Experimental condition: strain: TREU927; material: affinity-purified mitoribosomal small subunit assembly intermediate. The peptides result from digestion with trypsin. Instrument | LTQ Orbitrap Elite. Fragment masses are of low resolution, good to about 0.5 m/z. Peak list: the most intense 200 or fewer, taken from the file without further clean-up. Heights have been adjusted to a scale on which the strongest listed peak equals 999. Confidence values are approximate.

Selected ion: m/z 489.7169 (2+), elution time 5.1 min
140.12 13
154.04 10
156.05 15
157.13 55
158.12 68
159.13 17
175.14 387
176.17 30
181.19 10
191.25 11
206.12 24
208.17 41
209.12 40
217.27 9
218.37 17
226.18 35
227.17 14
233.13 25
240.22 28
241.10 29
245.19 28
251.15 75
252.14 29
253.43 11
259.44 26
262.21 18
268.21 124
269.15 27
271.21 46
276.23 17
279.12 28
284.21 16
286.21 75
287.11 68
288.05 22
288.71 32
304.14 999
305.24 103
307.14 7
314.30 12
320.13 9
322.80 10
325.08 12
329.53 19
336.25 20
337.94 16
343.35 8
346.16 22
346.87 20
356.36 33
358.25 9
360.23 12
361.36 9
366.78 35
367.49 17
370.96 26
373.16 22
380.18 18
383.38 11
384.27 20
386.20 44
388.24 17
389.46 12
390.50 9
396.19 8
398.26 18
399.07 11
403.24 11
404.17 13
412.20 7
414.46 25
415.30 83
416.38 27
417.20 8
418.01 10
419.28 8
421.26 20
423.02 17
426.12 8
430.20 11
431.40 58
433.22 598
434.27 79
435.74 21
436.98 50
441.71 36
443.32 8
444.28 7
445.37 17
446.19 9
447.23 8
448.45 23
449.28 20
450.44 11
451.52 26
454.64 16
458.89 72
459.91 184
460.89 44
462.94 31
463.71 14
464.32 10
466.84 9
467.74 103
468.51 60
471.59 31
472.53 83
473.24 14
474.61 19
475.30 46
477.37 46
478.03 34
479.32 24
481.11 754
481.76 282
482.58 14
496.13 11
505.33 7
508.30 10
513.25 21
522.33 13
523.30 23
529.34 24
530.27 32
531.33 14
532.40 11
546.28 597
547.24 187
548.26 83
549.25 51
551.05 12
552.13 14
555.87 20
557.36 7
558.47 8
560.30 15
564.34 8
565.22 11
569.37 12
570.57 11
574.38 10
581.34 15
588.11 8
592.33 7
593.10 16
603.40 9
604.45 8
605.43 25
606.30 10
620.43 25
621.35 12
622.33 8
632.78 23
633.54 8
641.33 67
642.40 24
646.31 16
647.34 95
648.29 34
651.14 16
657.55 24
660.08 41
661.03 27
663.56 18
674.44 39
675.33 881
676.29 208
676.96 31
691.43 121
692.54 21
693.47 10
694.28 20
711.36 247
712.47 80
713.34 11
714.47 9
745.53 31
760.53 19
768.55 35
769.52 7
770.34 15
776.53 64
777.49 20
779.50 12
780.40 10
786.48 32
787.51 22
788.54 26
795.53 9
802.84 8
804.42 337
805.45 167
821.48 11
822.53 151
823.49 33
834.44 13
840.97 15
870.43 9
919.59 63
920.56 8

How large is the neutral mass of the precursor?
Result 977.419 Da; calc: (m/z − 1.00728) × 2.

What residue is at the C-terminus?
That is arginine (R).

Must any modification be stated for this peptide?
Affirmative: cyclisation to pyroglutamate on the N-terminus.

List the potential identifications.
(-17.03)-QRYDEER (99%)

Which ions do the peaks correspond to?
175.14,y1
304.14,y2
433.22,y3
548.26,y4
711.36,y5
268.21,b2
546.28,b4
675.33,b5
804.42,b6
157.13,y1-H2O
158.12,y1-NH3
286.21,y2-H2O
415.30,y3-H2O
530.27,y4-H2O
251.15,b2-NH3
529.34,b4-NH3
240.22,a2
647.34,a5
481.11,parent-H2O²⁺
416.38,y3-H2O+i
531.33,y4-H2O+i
547.24,b4+i
676.29,b5+i
712.47,y5+i
805.45,b6+i

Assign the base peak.
m/z 304.14 = y2; the last 2 residues (ER), charge 1+.

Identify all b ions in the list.
b2, b4, b5 and b6.

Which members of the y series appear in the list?
y1, y2, y3, y4 and y5.